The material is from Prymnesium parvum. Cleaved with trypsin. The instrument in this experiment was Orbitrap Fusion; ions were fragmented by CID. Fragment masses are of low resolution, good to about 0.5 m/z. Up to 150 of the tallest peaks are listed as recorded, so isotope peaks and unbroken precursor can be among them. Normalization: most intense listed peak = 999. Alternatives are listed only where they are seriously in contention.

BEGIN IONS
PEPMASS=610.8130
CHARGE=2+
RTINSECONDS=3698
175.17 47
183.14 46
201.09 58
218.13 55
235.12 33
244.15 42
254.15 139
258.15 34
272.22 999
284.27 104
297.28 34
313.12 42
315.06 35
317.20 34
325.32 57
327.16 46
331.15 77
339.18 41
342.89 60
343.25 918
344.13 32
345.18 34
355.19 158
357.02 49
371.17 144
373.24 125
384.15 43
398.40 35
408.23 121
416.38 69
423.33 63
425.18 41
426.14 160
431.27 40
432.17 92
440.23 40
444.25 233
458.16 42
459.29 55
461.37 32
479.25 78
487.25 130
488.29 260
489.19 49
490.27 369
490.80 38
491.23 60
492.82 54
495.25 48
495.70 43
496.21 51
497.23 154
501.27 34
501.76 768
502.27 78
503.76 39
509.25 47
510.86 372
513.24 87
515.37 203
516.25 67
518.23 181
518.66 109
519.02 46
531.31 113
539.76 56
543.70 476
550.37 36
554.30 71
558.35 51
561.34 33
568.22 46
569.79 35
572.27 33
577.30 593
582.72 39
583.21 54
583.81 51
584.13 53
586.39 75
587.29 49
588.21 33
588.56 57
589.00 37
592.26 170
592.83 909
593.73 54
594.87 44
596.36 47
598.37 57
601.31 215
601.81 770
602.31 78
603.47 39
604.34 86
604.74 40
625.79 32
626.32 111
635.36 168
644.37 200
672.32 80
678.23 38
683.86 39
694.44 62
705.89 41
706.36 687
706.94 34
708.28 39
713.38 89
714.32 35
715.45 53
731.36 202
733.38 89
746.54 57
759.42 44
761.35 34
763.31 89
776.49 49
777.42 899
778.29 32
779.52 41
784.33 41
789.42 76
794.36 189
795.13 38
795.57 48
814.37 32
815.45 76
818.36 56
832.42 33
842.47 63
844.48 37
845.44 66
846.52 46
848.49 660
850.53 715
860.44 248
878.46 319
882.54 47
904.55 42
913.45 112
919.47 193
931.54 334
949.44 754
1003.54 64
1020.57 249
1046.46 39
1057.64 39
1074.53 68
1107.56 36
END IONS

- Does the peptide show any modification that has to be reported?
  The answer is no.

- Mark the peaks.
  175.17 = y1; 183.14 = b2-H2O; 201.09 = b2; 254.15 = y2-H2O; 272.22 = y2; 284.27 = b3-H2O; 343.25 = y3; 355.19 = b4-H2O; 373.24 = b4; 444.25 = b5; 490.27 = y4; 497.23 = b6-H2O; 510.86 = y10 2+; 515.37 = b6; 516.25 = b6 13C; 577.30 = y5; 601.81 = p-H2O 2+; 626.32 = b7-H2O; 644.37 = b7; 706.36 = y6; 713.38 = b8-H2O; 714.32 = b8-H2O 13C; 731.36 = b8; 759.42 = y7-H2O; 777.42 = y7; 778.29 = y7 13C; 848.49 = y8; 860.44 = b9-H2O; 878.46 = b9; 919.47 = y9; 949.44 = b10; 1003.54 = y10-NH3; 1020.57 = y10; 1046.46 = b11; 1107.56 = y11

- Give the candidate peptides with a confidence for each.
  LSTAAAESFAPR (confidence 99%)